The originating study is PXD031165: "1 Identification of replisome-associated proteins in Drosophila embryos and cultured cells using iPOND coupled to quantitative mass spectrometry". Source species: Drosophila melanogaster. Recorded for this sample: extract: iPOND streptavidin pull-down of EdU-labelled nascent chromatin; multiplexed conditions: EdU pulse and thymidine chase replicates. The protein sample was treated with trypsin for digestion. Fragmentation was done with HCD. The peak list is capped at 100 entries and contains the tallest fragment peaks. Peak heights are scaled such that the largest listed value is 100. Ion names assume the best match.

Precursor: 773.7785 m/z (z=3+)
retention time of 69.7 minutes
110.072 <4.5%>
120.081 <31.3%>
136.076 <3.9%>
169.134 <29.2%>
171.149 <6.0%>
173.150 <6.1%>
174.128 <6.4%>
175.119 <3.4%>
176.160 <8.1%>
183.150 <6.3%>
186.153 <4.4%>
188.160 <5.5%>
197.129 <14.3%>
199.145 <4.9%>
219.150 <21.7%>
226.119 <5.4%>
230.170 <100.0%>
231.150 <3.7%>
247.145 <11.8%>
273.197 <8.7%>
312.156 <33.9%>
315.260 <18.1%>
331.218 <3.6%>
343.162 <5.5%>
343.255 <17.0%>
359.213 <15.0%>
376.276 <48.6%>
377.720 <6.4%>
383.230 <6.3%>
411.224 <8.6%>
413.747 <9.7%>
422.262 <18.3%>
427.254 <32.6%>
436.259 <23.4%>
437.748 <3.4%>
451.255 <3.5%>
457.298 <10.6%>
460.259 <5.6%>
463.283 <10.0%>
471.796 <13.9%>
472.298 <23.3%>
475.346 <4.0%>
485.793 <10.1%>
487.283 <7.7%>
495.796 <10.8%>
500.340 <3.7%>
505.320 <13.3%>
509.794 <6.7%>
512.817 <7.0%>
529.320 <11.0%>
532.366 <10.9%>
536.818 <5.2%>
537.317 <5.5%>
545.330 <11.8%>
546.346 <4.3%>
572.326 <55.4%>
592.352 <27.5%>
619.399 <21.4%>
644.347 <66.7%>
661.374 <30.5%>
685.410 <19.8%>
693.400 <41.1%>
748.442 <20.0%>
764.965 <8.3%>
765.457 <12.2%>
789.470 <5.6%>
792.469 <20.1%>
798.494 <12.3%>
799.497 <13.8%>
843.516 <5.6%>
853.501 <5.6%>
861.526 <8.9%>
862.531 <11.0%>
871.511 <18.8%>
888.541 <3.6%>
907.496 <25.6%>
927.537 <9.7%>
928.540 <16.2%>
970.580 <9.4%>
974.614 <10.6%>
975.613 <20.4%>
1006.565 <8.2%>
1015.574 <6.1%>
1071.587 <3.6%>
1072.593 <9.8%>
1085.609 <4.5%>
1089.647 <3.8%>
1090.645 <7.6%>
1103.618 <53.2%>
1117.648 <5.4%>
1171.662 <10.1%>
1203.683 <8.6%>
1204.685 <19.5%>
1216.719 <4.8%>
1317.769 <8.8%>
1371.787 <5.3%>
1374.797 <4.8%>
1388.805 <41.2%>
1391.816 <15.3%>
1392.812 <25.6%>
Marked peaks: y1 (376.276) | y2 (505.320) | y3 (592.352) | y4 (693.400) | y5 (792.469) | y6 (907.496) | y7 (1006.565) | y8 (1103.618) | b6 (871.511) | b6++ (436.259) | b7 (970.580) | b7++ (485.793) | b8 (1117.648) | b9 (1216.719) | y8-H2O (1085.609) | b5-H2O++ (377.720) | b6-H2O (853.501) | b6-H2O++ (427.254) | a6 (843.516) | a8 (1089.647) | int. PVD (312.156) | int. VPVD (411.224) | immonium F (120.081) | intact tag (230.170)
Top hit: ELGDK(tmt)VVFVPVDVTSEK(tmt) (98%)
Mods: a TMT 6/10/11-plex tag on K5 and a TMT 6/10/11-plex tag on K17
Mass error: -0.1 ppm
Matched intensity: 37%
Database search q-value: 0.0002
Source protein: 3-hydroxyacyl-CoA dehydrogenase type-2 (scu, O18404)
Protein's organism: Drosophila melanogaster
Precursor neutral mass: 2318.314 Da
Residues the ladder does not order: E1-V6